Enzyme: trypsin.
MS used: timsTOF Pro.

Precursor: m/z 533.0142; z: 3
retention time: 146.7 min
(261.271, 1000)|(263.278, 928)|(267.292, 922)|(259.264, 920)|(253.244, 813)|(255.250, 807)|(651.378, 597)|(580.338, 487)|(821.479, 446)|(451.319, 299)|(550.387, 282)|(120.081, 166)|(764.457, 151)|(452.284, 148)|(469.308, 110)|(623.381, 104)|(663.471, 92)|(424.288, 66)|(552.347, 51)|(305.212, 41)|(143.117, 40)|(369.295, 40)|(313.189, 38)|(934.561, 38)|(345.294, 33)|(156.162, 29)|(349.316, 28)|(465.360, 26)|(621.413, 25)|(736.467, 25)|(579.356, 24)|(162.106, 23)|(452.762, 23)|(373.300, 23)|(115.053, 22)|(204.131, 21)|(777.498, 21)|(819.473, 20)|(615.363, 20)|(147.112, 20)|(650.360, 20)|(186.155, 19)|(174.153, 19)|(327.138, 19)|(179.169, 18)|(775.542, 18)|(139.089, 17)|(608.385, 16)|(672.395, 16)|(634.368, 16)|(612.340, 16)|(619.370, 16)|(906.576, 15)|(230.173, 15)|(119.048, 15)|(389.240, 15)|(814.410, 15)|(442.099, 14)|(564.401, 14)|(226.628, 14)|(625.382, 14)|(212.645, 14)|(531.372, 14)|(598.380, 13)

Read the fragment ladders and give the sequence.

The precursor at m/z 533.0142 with charge 3+ has a neutral mass of 1596.021 Da.

Starting from water plus a proton (19.018), the y series reads from the C-terminus:
y1 451.319: +432.301 = K(+304.21)
y2 550.387: +99.068 = V
y3 663.471: +113.084 = L/I
The last y ion falls 933.56 short of MH+, which corresponds to a stretch that the mass alone does not identify

The b series is read from the N-terminus and starts from a proton (1.007):
b1 452.284: +451.277 = F with the terminal +304.21
b2 580.338: +128.054 = Q
b3 651.378: +71.040 = A
b4 764.457: +113.079 = L/I
b5 821.479: +57.022 = G
b6 934.561: +113.082 = L/I
MH+ less water exceeds the last b ion by 644.46, corresponding to a stretch that the mass alone does not identify

The peptide matched here is (+304.21)-FQALGLIVK(+304.21); its mass is calculated as 1596.026 Da. Telling L from I takes more than these masses.

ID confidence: very high
Annotated peaks:
120.081 imm. F
305.212 cleaved tag
313.189 QAL internal
424.288 a1
451.319 y1
452.284 b1
550.387 y2
552.347 a2
580.338 b2
623.381 a3
651.378 b3
663.471 y3
736.467 a4
764.457 b4
821.479 b5
906.576 a6
934.561 b6